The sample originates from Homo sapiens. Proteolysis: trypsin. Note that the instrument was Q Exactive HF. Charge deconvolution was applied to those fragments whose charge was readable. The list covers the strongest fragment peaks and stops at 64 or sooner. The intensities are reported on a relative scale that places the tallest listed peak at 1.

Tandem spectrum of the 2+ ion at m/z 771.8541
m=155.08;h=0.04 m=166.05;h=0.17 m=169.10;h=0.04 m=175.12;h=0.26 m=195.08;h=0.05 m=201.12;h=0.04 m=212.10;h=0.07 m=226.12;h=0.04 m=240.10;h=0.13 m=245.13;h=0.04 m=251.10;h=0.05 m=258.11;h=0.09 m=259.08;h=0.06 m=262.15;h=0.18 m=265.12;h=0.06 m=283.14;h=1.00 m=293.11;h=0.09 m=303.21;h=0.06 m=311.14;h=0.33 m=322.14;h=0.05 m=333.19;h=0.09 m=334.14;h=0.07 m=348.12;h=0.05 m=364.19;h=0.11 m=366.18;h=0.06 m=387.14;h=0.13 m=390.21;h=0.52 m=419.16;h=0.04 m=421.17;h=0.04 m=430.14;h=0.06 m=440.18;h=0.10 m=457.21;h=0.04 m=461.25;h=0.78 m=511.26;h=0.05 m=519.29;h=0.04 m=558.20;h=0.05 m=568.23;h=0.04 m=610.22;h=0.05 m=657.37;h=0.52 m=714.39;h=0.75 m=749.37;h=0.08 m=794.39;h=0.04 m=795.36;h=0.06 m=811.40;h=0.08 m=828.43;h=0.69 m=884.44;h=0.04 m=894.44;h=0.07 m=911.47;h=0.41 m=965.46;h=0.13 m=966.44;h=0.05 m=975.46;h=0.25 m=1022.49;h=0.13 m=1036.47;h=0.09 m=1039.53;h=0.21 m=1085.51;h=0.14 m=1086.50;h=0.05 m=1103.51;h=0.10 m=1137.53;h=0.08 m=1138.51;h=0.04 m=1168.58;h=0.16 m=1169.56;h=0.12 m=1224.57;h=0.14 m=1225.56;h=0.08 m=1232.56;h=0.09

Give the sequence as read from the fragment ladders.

The precursor is at m/z 771.8541, its charge is 2+, and its neutral mass is 1541.694 Da.

y ions, from the C-terminus, starting at water plus a proton (19.018):
y1 175.12: +156.10 = R
y2 262.15: +87.03 = S
y3 333.19: +71.04 = A
y4 390.21: +57.02 = G
y5 461.25: +71.04 = A
y7 657.37: +196.12 = maybe P + V; order not shown
y8 714.39: +57.02 = G
y9 828.43: +114.04 = N
y10 975.46: +147.03 = M(+15.99)
y11 1103.51: +128.05 = Q
y12 1232.56: +129.05 = E
Difference between MH+ and the last y ion: 310.14 = maybe F + Y; order not shown

Take a proton (1.007) as the start and read the b series from the N-terminus:
b2 311.14: +310.13 = maybe F + Y; order not shown
b3 440.18: +129.04 = E
b4 568.23: +128.05 = Q

Partial sequence: <gap 310.13>EQM[Oxidation]NG<gap 196.12>AGASR.

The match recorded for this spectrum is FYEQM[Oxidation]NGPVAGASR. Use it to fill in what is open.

310.13 = FY (calculated 310.132)
196.12 = PV (calculated 196.121)
Its calculated mass is 1541.693 Da, and the precursor gives 1541.694.

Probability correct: 99%
Annotated peaks: 283.14 -> a2, 461.25 -> y5, 714.39 -> y8, 828.43 -> y9, 390.21 -> y4, 657.37 -> y7, 911.47 -> y10-CH4SO, 311.14 -> b2, 175.12 -> y1, 975.46 -> y10, 1039.53 -> y11-CH4SO, 262.15 -> y2, 1085.51 -> y11-H2O, 240.10 -> int. EQ-H2O, 440.18 -> b3, 1103.51 -> y11, 293.11 -> int. YE, 1232.56 -> y12, 333.19 -> y3, 258.11 -> int. EQ, 811.40 -> y9-NH3, 265.12 -> int. YE-CO, 1086.50 -> y11-NH3, 155.08 -> int. GP, 245.13 -> y2-NH3, 568.23 -> b4